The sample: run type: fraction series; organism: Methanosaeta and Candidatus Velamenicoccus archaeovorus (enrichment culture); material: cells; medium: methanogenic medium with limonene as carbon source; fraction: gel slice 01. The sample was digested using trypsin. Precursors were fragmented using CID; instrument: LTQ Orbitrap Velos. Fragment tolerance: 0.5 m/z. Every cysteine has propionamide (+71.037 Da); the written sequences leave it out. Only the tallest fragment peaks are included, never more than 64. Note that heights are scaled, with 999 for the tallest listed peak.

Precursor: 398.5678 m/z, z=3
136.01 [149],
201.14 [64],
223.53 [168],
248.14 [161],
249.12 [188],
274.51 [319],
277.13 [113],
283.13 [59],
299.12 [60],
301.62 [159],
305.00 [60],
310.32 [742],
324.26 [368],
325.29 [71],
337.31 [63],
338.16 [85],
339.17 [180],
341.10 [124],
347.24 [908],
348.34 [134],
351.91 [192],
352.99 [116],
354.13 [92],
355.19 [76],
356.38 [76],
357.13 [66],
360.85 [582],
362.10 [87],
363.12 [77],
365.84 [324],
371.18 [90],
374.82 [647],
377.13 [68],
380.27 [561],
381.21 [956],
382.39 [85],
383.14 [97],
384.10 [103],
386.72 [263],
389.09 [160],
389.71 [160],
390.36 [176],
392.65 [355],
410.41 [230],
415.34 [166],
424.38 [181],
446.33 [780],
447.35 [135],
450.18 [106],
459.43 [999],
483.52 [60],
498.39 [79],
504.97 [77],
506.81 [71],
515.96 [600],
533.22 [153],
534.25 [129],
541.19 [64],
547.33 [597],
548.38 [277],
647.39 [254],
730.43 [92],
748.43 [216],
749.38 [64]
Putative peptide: YLRDVTVVTK
Reliability: high
Other contenders: n/a
Mods: none | Molecular formula: C54H92N14O16 | Calculated monoisotopic mass: 1192.6816 Da | Precursor mass error: -0.0 ppm | Intensity explained: 55% | Neutral mass: 1192.682 Da | Order not fixed by the main ion series: D4-V5, T9-K10
What each peak is: 248.14 (y(2)) | 347.24 (y(3)) | 446.33 (y(4)) | 547.33 (y(5)) | 274.51 (y(5)++) | 381.21 (y(7)++) | 459.43 (y(8)++) | 515.96 (y(9)++) | 277.13 (b(2)) | 647.39 (b(5)) | 748.43 (b(6)) | 374.82 (b(6)++) | 424.38 (b(7)++) | 506.81 (y(9)-H2O++) | 730.43 (b(6)-H2O) | 365.84 (b(6)-H2O++) | 249.12 (a(2)) | 415.34 (b(7)-H2O++ or b(3)-H2O) | 392.65 (precursor-H2O+++) | 136.01 (imm Y) | 447.35 (y(4) iso1) | 749.38 (b(6) iso1)